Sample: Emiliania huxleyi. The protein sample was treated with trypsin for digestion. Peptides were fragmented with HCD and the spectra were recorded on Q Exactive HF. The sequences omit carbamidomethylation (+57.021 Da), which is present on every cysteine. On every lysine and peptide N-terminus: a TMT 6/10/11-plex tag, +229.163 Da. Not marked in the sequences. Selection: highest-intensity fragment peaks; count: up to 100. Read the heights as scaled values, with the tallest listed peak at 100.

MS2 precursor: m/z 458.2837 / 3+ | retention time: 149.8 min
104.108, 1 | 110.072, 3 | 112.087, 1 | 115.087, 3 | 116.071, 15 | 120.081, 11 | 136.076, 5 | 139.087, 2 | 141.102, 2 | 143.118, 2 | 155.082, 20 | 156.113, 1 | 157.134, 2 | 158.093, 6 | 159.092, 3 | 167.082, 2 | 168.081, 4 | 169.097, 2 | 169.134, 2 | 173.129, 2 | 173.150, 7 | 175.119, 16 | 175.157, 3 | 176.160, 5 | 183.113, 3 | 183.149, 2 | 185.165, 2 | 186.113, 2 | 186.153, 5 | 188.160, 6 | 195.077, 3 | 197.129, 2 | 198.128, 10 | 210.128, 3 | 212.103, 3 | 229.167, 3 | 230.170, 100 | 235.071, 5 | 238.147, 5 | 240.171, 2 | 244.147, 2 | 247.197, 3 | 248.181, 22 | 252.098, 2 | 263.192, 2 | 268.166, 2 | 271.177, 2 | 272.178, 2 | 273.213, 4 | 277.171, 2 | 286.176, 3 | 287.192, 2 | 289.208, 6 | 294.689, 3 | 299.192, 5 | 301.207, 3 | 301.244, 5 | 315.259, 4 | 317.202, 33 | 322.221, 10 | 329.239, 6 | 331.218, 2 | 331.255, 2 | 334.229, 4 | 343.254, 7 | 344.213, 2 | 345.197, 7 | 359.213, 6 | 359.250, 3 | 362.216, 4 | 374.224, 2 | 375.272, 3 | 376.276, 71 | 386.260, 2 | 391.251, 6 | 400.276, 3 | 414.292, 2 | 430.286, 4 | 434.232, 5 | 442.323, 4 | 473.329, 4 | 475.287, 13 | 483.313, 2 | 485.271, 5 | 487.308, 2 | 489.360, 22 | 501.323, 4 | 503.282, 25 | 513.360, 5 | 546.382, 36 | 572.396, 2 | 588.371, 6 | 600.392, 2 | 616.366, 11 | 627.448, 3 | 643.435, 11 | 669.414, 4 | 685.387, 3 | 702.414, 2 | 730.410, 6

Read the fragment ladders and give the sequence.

Neutral precursor mass: 1371.829 Da, from m/z 458.2837 at charge 3+.

y fragments, read from the C-terminus, starting with one water and one proton (19.018):
y1 376.276: +357.258 = K(+229.16)
y2 489.360: +113.084 = L/I
y3 546.382: +57.022 = G
y4 643.435: +97.053 = P
Interval from the last y ion to the full peptide (MH+): 729.40 = an unassigned stretch

b ions read from the N-terminal end; the starting point is a proton (1.007):
b1 317.202: +316.195 = S with the terminal +229.16
b2 503.282: +186.080 = W
b3 616.366: +113.084 = L/I
b4 730.410: +114.044 = N

Peptide: SWLNPGIK | calculated mass: 1371.828 Da. These steps cannot tell L from I.

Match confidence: 99%
Ion assignments: 376.276: y1, 489.360: y2, 546.382: y3, 643.435: y4, 322.221: y4^2, 317.202: b1, 503.282: b2, 616.366: b3, 730.410: b4, 359.250: y1-17, 485.271: b2-18, 289.208: a1, 475.287: a2, 588.371: a3, 702.414: a4, 268.166: int. PGI, 159.092: W immonium, 230.170: intact tag